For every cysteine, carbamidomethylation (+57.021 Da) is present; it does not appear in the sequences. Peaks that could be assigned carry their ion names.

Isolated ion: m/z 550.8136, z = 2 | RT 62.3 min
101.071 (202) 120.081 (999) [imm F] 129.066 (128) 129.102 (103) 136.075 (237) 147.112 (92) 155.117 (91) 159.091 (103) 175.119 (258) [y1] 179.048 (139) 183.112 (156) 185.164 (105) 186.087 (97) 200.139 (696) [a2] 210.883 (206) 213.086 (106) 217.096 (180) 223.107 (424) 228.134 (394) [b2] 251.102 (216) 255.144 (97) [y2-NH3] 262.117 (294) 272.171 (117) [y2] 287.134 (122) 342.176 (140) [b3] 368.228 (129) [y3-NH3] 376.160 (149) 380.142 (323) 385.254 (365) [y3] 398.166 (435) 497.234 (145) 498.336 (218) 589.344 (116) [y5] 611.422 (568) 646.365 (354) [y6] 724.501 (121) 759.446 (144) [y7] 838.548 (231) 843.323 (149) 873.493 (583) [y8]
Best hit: NINLGGFIPR
ID confidence: high, 99%
Modified residues: none; Calculated monoisotopic mass: 1099.6138 Da; Matched intensity: 45%; Cleavages seen: 7 of 9; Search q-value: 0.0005; Order not shown by the fragments: N1-I2, G6-F7
Probably co-isolated: FNNILIPLR, charge 2, m/z 550.33; its peaks: 262.117 (b2), 376.160 (b3), 498.336 (y4), 611.422 (y5), 724.501 (y6), 838.548 (y7)

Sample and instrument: Organism of origin: Actinia fragacea. Recorded for this sample: material: nematocysts; extract: SDT buffer protein extract, trypsin digest. Digestion: trypsin. These spectra were measured on Q Exactive HF.